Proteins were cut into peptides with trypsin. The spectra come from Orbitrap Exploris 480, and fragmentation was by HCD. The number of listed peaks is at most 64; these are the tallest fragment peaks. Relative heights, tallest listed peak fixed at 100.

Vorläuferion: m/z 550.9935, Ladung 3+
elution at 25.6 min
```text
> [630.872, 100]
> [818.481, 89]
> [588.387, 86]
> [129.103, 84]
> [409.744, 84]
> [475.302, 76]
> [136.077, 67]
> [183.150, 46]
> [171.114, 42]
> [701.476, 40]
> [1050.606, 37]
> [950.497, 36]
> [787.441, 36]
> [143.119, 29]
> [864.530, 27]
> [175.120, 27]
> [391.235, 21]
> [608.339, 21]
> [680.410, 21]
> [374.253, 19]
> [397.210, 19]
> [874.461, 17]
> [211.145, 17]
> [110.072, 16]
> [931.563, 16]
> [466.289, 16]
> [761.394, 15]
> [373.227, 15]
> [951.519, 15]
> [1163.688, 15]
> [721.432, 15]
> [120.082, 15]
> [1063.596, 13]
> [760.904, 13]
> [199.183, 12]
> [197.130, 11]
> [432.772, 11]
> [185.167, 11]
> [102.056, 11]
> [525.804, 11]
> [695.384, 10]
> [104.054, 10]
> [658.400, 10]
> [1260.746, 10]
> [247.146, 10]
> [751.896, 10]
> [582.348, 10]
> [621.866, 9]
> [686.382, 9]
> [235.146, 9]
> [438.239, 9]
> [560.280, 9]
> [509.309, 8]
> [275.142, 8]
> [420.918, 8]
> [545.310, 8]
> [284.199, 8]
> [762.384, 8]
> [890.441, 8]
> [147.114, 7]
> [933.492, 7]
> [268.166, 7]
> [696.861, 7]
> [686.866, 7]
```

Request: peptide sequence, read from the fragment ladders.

The precursor's neutral mass is 1649.959 Da, given m/z 550.9935 and charge 3+.

y series, read from the C-terminus, beginning at water plus a proton (19.018):
y1 175.120: +156.102 = R
y3 374.253: +199.133 = possibly A + K (order not shown)
y4 475.302: +101.049 = T
y5 588.387: +113.085 = L/I
y6 701.476: +113.089 = L/I
y7 864.530: +163.054 = Y
y(n) 1050.606: +186.076 = possibly W, or A + D, or E + G (order not shown)
y(n) 1163.688: +113.082 = L/I
y(n) 1260.746: +97.058 = P
Interval from the last y ion to the full peptide (MH+): 390.22 = a gap, not read here

Beginning at a proton (1.007), read the b ions from the N-terminus:
b(n) 391.235: +390.228 = a gap, not read here
b(n) 658.400: +267.165 = a gap, not read here
b(n) 787.441: +129.041 = E
b(n) 950.497: +163.056 = Y
b(n) 1063.596: +113.099 = L/I

From b 658.400, y 1050.606 and the neutral mass: 57.03 = G

Together the steps give <390.228>PLGEYLLT<199.133>R, with each open stretch written as its mass. Read L as L or I.

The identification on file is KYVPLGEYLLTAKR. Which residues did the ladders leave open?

The gap of 390.228 is KYV, calculated 390.227.
The gap of 199.133 is AK, calculated 199.132.
Its calculated mass is 1649.950 Da, and the precursor gives 1649.959.

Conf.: firm, 99%
Annotation: y1 175.120, y3 374.253, y4 475.302, y5 588.387, y6 701.476, y7 864.530, y7++ 432.772, y9 1050.606, y9++ 525.804, y10 1163.688, y10++ 582.348, y11 1260.746, y11++ 630.872, y11+++ 420.918, y12++ 680.410, b3 391.235, b6 658.400, b7 787.441, b8 950.497, b9 1063.596, y11-H2O++ 621.866, b2-NH3 275.142, b3-H2O 373.227, b8-NH3 933.492, internal LG-CO 143.119, internal LG 171.114, internal PL-CO 183.150, internal VP 197.130, internal PL 211.145, internal PLG 268.166, internal PLGE 397.210, internal PLGEY 560.280, imm(E) 102.056, imm(Y) 136.077